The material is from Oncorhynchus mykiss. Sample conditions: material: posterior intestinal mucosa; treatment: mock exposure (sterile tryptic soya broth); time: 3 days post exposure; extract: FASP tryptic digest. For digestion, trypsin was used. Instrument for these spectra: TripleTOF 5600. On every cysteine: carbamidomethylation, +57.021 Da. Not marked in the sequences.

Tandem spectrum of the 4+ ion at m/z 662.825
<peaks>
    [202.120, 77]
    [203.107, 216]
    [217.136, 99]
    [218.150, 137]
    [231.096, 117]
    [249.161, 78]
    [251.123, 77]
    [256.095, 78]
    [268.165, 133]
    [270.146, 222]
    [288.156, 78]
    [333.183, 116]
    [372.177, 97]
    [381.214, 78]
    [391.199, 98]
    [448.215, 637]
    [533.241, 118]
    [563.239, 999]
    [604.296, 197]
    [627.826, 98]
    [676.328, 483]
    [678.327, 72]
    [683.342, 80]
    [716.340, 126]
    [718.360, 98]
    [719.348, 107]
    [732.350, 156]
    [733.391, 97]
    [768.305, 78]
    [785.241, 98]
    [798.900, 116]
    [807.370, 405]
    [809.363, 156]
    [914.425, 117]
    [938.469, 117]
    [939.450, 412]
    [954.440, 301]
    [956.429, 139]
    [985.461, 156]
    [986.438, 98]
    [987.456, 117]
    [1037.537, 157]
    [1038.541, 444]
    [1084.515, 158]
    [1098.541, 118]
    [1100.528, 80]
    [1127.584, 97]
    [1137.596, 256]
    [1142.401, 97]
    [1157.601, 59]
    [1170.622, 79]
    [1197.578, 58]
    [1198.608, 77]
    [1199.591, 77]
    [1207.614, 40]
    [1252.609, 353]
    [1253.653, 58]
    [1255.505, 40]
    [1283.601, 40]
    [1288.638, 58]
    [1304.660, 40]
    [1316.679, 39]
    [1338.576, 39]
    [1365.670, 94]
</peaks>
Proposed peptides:
#1 TEPAVASCAQRPVDLVFMLDGSER - fairly confident, 90%
PTMs: only the fixed ones
Monoisotopic mass: 2647.2734 Da
Share of listed intensity explained: 32%
Neutral mass: 2647.271 Da
Labelled peaks:
  231.10 b2+
  268.17 PAV internal
  391.20 y3+
  448.22 y4+
  563.24 y5+
  676.33 y6+
  807.37 y7+
  954.44 y8+